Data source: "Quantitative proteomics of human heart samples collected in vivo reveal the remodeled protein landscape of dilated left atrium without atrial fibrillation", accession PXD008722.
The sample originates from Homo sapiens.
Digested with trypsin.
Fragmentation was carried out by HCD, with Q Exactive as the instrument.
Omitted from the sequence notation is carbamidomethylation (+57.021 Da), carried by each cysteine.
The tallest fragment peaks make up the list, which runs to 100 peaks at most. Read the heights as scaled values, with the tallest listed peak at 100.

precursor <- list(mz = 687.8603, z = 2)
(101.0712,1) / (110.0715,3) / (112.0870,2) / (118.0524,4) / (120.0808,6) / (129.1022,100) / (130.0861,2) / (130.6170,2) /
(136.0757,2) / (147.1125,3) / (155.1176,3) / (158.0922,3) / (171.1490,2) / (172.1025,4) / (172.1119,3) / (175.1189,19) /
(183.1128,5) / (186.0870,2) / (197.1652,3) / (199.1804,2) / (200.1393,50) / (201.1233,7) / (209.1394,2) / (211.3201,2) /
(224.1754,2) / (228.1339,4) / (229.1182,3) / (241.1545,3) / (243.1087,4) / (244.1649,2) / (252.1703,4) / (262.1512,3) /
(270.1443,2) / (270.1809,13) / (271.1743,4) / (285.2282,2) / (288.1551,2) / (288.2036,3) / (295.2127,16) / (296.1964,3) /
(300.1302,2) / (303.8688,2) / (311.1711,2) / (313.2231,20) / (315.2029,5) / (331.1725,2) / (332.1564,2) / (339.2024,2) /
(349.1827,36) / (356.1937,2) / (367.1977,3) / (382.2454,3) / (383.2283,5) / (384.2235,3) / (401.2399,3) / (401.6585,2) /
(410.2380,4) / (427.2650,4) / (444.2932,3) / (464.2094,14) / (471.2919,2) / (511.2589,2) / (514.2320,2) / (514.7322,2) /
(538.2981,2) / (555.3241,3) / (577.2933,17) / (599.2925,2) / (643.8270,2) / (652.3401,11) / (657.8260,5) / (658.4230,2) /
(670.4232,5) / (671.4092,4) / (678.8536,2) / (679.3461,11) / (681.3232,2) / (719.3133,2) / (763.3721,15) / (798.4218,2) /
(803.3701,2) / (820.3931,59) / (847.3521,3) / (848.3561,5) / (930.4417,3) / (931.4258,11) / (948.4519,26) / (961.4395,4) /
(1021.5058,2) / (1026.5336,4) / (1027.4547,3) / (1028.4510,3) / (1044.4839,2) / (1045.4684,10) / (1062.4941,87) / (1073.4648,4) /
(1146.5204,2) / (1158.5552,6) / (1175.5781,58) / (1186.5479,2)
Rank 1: AKINQGWLDSSR
Certainty: 99%
Other possibilities: none found
Modifications: none; Explained intensity: 67%; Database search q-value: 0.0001; Residues whose order the peaks leave open: none
Fragment annotation:
101.0712  Q immonium
112.0870  R-NH3 immonium
158.0922  y1-NH3
175.1189  y1
183.1128  b2-NH3
186.0870  internal QG
200.1393  b2
201.1233  internal LD-CO
228.1339  internal IN
229.1182  internal LD
243.1087  internal NQ
262.1512  y2
285.2282  a3
295.2127  b3-H2O
296.1964  b3-NH3
300.1302  internal NQG
313.2231  b3
331.1725  y3-H2O
332.1564  y3-NH3
349.1827  y3
356.1937  internal INQ
410.2380  b4-NH3
427.2650  b4
464.2094  y4
538.2981  b5-NH3
555.3241  b5
577.2933  y5
643.8270  y11-NH3++
652.3401  y11++
678.8536  parent-H2O++
679.3461  parent-NH3++
763.3721  y6
798.4218  b7
803.3701  y7-NH3
820.3931  y7
930.4417  y8-H2O
931.4258  y8-NH3
948.4519  y8
1026.5336  b9
1044.4839  y9-H2O
1045.4684  y9-NH3
1062.4941  y9
1158.5552  y10-NH3
1175.5781  y10